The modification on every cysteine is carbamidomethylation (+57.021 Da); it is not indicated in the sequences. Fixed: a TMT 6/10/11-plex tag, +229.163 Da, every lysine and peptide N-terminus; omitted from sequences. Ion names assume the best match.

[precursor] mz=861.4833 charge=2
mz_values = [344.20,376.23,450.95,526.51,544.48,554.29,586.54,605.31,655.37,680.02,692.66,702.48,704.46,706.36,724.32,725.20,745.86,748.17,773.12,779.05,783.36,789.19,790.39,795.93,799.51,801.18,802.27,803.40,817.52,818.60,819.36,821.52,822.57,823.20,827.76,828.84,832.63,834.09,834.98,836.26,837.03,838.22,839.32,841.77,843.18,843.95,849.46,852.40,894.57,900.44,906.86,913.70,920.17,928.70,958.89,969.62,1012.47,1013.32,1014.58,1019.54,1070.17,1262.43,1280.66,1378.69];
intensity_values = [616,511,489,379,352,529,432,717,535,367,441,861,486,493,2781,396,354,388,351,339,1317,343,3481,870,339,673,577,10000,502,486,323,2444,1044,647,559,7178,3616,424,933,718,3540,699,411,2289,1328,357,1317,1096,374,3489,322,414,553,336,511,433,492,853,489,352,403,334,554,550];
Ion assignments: 376.23 = y(1)+ +K, 605.31 = y(3)+ +TQ, 704.46 = y(4)+ +V, 803.40 = y(5)+ +V, 900.44 = y(6)+ +P, 1378.69 = y(10)+, 344.20 = b(1)+ +N, 554.29 = b(3)+ +PI, 655.37 = b(4)+ +T, 969.62 = y(7)-H3PO4+, 1280.66 = y(10)-H3PO4+, 724.32 = b(5)-H3PO4+, 821.52 = b(6)-H3PO4+, 1019.54 = b(8)-H3PO4+, 852.40 = precursor-H2O++, 725.20 = b(5)-H3PO4+ M+1, 822.57 = b(6)-H3PO4+ M+1
Suggested sequence: NPITS(+79.97)PVVTQK, probability 98%
Modifications: phosphorylation on S5 | Calculated mass: 1720.9530 Da | Precursor mass error: -0.6 ppm | Matched intensity: 38% | Protein match: 3-hydroxy-3-methylglutaryl-coenzyme A reductase (HMGCR, P04035) | Organism: Homo sapiens | Precursor neutral mass: 1720.952 Da | Residues the ladder does not order: P2-I3, T9-Q10

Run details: The analysed material came from Homo sapiens. Conditions of this sample: strain: HEK293T; material: cells; extract: phosphopeptide enrichment (Fe-NTA); fraction: 6. Digested with trypsin. The instrument was Orbitrap Fusion Lumos, and the fragmentation method was CID. Fragments were measured at unit resolution, so match them within 0.5 m/z.